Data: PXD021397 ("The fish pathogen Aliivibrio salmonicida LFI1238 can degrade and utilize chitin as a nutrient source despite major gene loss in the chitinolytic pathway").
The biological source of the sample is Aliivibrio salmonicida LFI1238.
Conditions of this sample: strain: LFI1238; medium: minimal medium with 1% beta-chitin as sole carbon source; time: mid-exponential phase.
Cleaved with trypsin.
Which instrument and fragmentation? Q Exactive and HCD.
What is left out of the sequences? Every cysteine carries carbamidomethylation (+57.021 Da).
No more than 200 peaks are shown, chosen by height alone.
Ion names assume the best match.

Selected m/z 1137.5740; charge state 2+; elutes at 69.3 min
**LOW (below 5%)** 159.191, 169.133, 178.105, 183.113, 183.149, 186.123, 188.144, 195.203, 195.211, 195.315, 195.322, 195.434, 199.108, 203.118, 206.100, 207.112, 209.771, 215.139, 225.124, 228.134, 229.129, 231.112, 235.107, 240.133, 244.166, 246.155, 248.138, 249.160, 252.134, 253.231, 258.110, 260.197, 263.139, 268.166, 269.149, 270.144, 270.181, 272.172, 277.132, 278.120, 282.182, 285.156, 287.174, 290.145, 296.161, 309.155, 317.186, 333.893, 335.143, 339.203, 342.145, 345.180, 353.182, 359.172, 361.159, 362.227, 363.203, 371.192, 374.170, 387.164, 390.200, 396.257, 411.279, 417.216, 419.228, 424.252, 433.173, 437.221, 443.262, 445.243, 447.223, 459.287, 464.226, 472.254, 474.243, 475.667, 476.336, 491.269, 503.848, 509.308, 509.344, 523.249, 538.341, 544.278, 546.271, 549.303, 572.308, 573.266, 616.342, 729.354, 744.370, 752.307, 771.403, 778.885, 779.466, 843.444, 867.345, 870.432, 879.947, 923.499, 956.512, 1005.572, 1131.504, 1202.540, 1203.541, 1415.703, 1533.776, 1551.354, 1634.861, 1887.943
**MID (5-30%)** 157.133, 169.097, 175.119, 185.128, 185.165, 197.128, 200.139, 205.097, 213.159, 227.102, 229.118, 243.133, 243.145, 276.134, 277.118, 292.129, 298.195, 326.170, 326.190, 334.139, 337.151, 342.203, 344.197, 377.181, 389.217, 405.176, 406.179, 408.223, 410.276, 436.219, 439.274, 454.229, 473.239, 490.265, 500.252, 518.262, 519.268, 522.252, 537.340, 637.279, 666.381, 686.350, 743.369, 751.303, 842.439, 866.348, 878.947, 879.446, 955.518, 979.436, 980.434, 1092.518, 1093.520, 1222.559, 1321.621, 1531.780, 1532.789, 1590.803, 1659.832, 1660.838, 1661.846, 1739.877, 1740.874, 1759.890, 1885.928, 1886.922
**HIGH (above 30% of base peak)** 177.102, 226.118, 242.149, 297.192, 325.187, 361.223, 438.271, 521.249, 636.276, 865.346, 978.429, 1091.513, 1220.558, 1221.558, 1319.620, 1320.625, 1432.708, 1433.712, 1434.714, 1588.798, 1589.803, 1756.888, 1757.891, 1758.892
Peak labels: {"175.12": "y1 +R", "246.16": "y2 +A", "464.23": "y4 +SM", "521.25": "y5 +G", "636.28": "y6 +D", "751.30": "y7 +D", "865.35": "y8 +N", "978.43": "y9 +L", "1091.51": "y10 +I", "1220.56": "y11 +E", "1319.62": "y12 +V", "1432.71": "y13 +I", "1531.78": "y14 +V", "1588.80": "y15 +G", "1659.83": "y16 +A", "1756.89": "y17 +P", "878.95": "y17^2+", "1885.93": "y18 +E", "185.13": "b2 +LA", "242.15": "b3 +G", "389.22": "b4 +F", "518.26": "b5 +E", "686.35": "b7 +PA", "743.37": "b8 +G", "842.44": "b9 +V", "955.52": "b10 +I", "229.13": "y2-17", "1202.54": "y11-18", "870.43": "y17-17^2+", "500.25": "b5-18", "157.13": "a2", "361.22": "a4", "490.27": "a5", "169.10": "internal PA", "177.10": "internal GF-28", "185.17": "internal VI-28", "199.11": "internal EP-28", "200.14": "internal LN-28", "205.10": "internal GF", "213.16": "internal VI", "215.14": "internal EI-28", "225.12": "internal EI-18", "226.12": "internal PAG", "227.10": "internal EP", "228.13": "internal LN", "229.12": "internal VE", "243.13": "internal EI", "270.18": "internal GVI", "276.13": "internal AGF", "277.12": "internal FE", "325.19": "internal PAGV", "334.14": "internal GFE", "342.20": "internal IVE", "374.17": "internal FEP", "405.18": "internal AGFE", "438.27": "internal PAGVI", "537.34": "internal PAGVIV", "178.11": "internal GF-28 13C", "206.10": "internal GF 13C", "278.12": "internal FE 13C", "326.19": "internal PAGV 13C", "335.14": "internal GFE 13C", "362.23": "a4 13C", "406.18": "internal AGFE 13C", "439.27": "internal PAGVI 13C", "491.27": "a5 13C", "519.27": "b5 13C", "522.25": "y5 13C", "538.34": "internal PAGVIV 13C", "637.28": "y6 13C", "744.37": "b8 13C", "752.31": "y7 13C", "843.44": "b9 13C", "866.35": "y8 13C", "867.35": "y8 13C2", "879.45": "y17^2+ 13C", "879.95": "y17^2+ 13C2", "979.44": "y9 13C", "980.43": "y9 13C2", "1092.52": "y10 13C", "1093.52": "y10 13C2", "1203.54": "y11-18 13C", "1221.56": "y11 13C", "1222.56": "y11 13C2", "1320.63": "y12 13C", "1321.62": "y12 13C2", "1433.71": "y13 13C", "1434.71": "y13 13C2", "1532.79": "y14 13C", "1589.80": "y15 13C", "1590.80": "y15 13C2", "1660.84": "y16 13C", "1661.85": "y16 13C2", "1757.89": "y17 13C", "1758.89": "y17 13C2", "1759.89": "y17 13C3", "1886.92": "y18 13C"}
Proposed peptide: LAGFEPAGVIVEILNDDGSMAR, probability 0.99
PTMs: none | Calculated mass: 2273.1362 Da | Explained intensity: 82% | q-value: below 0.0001 | From protein: 3,4-dihydroxy-2-butanone 4-phosphate synthase (ribBA, B6EI98) | Protein positions: 153-174 | Species: Aliivibrio salmonicida | Stretches of unproven order: L1-A2, S19-M20